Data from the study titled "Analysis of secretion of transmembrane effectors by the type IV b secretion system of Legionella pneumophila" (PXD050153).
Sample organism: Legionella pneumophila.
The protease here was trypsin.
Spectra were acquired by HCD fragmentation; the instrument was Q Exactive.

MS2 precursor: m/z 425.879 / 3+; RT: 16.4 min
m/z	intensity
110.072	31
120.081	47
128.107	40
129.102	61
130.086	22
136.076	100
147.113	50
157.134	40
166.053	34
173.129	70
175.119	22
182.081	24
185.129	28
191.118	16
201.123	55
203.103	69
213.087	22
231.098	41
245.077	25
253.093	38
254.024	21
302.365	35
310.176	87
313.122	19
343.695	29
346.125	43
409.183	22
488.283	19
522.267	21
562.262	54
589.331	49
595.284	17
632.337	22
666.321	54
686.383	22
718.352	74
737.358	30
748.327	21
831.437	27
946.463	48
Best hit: VTEDLGVHDYK 99%
Mods: none
Backbone bonds with an ion: 7 of 10
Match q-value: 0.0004
Fragment assignments:
110.072	31	imm H
120.081	47	none
128.107	40	none
129.102	61	y1-H2O
130.086	22	y1-NH3
136.076	100	imm Y
147.113	50	y1
157.134	40	none
166.053	34	none
173.129	70	a2
175.119	22	none
182.081	24	none
185.129	28	none
191.118	16	none
201.123	55	b2
203.103	69	none
213.087	22	none
231.098	41	none
245.077	25	none
253.093	38	none
254.024	21	none
302.365	35	none
310.176	87	y2
313.122	19	none
343.695	29	none
346.125	43	int TED
409.183	22	int GVHD
488.283	19	none
522.267	21	none
562.262	54	y4
589.331	49	none
595.284	17	none
632.337	22	none
666.321	54	none
686.383	22	none
718.352	74	y6
737.358	30	none
748.327	21	none
831.437	27	y7
946.463	48	y8